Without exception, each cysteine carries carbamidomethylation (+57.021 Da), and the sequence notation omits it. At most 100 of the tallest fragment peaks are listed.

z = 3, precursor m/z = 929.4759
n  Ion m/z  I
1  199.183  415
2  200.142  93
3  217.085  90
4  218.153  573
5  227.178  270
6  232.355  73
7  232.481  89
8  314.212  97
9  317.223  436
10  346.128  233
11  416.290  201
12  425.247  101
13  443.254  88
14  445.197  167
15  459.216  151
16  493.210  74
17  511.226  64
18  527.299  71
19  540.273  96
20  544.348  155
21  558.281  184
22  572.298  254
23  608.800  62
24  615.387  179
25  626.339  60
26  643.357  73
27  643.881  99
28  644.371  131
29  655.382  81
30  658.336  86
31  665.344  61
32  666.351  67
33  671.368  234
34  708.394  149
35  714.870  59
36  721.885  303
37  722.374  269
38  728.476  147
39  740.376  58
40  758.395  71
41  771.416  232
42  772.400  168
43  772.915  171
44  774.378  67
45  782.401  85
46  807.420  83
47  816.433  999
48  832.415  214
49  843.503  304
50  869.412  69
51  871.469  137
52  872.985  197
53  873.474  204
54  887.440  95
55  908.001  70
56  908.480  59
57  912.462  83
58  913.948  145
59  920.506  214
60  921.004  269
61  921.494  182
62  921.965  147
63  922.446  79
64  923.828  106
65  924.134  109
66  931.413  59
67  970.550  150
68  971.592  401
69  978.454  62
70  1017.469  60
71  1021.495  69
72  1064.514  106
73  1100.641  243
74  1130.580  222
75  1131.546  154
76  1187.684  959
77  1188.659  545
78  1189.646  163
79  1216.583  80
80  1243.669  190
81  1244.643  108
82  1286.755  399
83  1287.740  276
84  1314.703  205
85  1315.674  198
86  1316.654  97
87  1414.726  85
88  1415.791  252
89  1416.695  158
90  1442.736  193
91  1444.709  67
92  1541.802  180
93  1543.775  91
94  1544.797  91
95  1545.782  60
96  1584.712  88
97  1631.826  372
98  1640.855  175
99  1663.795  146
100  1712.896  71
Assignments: y8 at 978.454; y13++ at 740.376; y15 at 1663.795; y15++ at 832.415; y16++ at 913.948; y19++ at 1064.514; b4 at 445.197
Assignment: QQSTTLSTLYPSTSSLLTNHQHEGR
Posterior probability: 90%
PTMs: none
Formula: C117H188N36O43
Monoisotopic mass: 2785.3631 Da
Backbone bonds with an ion: 6 of 24
Protein's organism: Homo sapiens
Order not fixed by the main ion series: Q1-T4, T5-L6, S7-L9, P11-S12, T13-L17, T18-R25

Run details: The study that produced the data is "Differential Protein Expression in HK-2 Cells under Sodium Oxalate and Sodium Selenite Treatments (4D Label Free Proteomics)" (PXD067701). The specimen is from Homo sapiens. Recorded for this sample: strain: HK-2; material: cells; treatment: sodium oxalate. Digestion protease: trypsin. Note that the data were acquired on Q Exactive with HCD fragmentation.